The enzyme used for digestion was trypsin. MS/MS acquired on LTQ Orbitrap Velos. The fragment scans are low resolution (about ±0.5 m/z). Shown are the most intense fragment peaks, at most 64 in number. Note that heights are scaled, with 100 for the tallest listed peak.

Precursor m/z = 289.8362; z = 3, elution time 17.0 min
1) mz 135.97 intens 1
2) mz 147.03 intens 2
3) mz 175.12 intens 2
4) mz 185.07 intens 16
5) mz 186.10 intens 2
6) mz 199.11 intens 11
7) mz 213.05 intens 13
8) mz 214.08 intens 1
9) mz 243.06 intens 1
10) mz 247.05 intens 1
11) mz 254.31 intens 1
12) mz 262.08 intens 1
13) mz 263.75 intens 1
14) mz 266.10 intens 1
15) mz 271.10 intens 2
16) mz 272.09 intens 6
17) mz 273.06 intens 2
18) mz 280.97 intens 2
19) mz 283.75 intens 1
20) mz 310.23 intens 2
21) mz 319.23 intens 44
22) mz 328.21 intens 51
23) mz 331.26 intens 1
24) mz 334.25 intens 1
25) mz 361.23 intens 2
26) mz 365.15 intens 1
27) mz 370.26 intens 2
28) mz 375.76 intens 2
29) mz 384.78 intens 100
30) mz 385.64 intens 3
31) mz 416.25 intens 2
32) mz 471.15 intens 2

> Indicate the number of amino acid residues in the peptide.
Residue count: 7.

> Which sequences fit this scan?
- VLEELHK (99%)

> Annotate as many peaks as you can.
185.07 a2 | 199.11 y3 2+ | 213.05 b2 | 319.23 y5-H2O 2+ | 328.21 y5 2+ | 361.23 b6 2+ | 375.76 y6-H2O 2+ | 384.78 y6 2+ | 471.15 b4

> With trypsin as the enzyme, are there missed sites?
Zero missed sites.

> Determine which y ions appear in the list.
y3, y5 and y6.

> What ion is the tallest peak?
Identity of m/z 384.78: y6 2+ - the last 6 residues (LEELHK), charge 2+.